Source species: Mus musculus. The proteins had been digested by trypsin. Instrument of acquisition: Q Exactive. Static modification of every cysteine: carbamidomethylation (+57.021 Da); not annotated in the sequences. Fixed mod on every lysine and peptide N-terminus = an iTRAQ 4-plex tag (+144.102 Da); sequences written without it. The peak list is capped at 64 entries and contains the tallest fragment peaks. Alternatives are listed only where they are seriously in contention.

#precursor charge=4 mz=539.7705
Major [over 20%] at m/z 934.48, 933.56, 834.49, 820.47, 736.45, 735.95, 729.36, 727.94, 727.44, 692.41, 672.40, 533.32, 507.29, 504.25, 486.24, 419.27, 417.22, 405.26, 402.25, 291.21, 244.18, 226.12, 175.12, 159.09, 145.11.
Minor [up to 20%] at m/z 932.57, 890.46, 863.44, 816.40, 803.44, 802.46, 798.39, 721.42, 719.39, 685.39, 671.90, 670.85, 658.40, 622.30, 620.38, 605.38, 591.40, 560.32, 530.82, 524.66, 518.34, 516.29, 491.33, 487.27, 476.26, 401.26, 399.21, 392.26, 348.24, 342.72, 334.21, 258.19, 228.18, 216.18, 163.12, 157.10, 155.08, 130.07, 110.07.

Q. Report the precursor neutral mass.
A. Neutral mass: 2155.053 Da; formula: (m/z − 1.00728) × 4.

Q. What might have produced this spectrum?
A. GSQSPQSPPGAQGNWNQK (prob. 99%)

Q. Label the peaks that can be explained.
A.
y1: 291.21
y2: 419.27
y3: 533.32
y4: 719.39
y6: 890.46
y11++: 670.85
b3: 417.22
b4: 504.25
b6: 729.36
b7: 816.40
y2-H2O: 401.26
y2-NH3: 402.25
y3-NH3: 516.29
b3-H2O: 399.21
b4-H2O: 486.24
b7-H2O: 798.39
a4: 476.26
internal PGA: 226.12
imm W: 159.09
tag ion: 145.11